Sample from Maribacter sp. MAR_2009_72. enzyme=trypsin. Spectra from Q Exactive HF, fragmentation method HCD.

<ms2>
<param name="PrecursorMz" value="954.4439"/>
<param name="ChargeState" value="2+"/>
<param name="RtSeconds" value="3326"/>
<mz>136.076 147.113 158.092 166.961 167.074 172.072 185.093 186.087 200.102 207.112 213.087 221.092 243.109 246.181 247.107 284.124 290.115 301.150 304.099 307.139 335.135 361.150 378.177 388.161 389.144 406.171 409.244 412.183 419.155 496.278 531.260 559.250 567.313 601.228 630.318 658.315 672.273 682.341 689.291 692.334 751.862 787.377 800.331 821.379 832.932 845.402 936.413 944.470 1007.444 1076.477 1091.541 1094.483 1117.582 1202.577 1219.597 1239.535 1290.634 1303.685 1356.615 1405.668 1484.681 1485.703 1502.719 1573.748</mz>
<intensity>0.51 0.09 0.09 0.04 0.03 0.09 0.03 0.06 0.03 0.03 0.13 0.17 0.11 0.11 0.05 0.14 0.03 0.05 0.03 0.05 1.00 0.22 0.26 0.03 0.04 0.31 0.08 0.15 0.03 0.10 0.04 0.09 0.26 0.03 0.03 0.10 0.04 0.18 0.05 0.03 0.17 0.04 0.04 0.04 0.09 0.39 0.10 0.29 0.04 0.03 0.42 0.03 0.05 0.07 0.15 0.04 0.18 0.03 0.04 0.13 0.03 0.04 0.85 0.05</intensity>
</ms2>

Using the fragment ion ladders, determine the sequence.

Neutral precursor mass: 1906.873 Da, from m/z 954.4439 at charge 2+.

With water plus a proton (19.018) as the starting point, the y ladder from the C-terminus reads:
y1 147.113: +128.095 = K
y2 246.181: +99.068 = V
y3 409.244: +163.063 = Y
y4 496.278: +87.034 = S
y5 567.313: +71.035 = A
y6 682.341: +115.028 = D
y7 845.402: +163.061 = Y
y8 944.470: +99.068 = V
y9 1091.541: +147.071 = F
y10 1219.597: +128.056 = Q
y11 1290.634: +71.037 = A
y12 1405.668: +115.034 = D
y13 1502.719: +97.051 = P
y14 1573.748: +71.029 = A
Step from the final y ion to the whole peptide (MH+): 334.13 = a gap that this step does not resolve

Reading the b ions from the N-terminus, with a proton (1.007) as the start:
b2 221.092: +220.085 = tentatively G + Y, order unknown
b3 335.135: +114.043 = N
b4 406.171: +71.036 = A
b(n) 689.291: +283.120 = tentatively P + W, order unknown

That gives (220.085 Da)NAPDAQFVYDASYVK; these steps do not settle the rest.

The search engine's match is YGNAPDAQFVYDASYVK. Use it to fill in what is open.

220.085: YG, 220.085 by calculation
Total: 1906.874 Da calculated, 1906.873 Da from the precursor.

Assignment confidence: high, 99%
What each peak is:
mz,ion
136.08,Imm-Y
147.11,y1
158.09,int NA-CO
172.07,int GN
185.09,int PD-CO
186.09,int NA
200.10,int AQ
213.09,int PD
221.09,b2
243.11,int GNA
246.18,y2
284.12,int APD
307.14,a3
335.14,b3
378.18,a4
388.16,b4-H2O
389.14,b4-NH3
406.17,b4
409.24,y3
412.18,int PDAQ
496.28,y4
559.25,int PDAQF
567.31,y5
601.23,b6-NH3
658.32,int PDAQFV
682.34,y6
689.29,b7
751.86,y13++
787.38,y14++
845.40,y7
944.47,y8
1091.54,y9
1202.58,y10-NH3
1219.60,y10
1290.63,y11
1405.67,y12
1502.72,y13
1573.75,y14